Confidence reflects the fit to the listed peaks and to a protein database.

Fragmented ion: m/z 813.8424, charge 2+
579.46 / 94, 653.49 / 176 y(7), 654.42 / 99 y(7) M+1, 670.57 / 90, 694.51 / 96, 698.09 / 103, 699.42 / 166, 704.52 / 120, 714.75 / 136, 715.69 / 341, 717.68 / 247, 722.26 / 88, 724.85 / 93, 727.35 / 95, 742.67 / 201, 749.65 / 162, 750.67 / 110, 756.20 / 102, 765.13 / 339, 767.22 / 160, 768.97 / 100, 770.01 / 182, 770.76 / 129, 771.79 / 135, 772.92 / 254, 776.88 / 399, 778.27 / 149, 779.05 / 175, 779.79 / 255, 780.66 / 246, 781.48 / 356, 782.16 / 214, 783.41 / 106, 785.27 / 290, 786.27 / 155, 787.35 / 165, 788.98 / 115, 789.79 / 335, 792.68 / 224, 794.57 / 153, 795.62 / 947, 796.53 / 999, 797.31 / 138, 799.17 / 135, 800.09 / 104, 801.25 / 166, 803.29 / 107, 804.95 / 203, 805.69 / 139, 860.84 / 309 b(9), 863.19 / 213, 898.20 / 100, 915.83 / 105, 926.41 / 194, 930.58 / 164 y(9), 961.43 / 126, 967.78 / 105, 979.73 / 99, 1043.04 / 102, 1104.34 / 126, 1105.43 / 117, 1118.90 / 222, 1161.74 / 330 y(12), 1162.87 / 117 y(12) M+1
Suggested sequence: TGSGYGSSYNSGGGYGR
Confidence: 90%
Modified residues: none | Calculated monoisotopic mass: 1625.6706 Da | Precursor mass error: -0.2 ppm | Protein match: RNA helicase (SELMODRAFT_10661, D8RY10) | Observed mass: 1625.670 Da | Order taken from the database: T1-Y5, G6-S8, S11-R17

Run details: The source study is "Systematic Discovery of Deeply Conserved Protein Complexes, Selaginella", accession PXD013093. Material from Selaginella moellendorffii was analysed. The sample: run type: fraction series; material: green tissue; extract: native protein extract, size exclusion chromatography; fraction: SEC fraction 03. Protease used: trypsin. Which instrument? Orbitrap Fusion Lumos. Fragment m/z values are accurate only to about 0.5.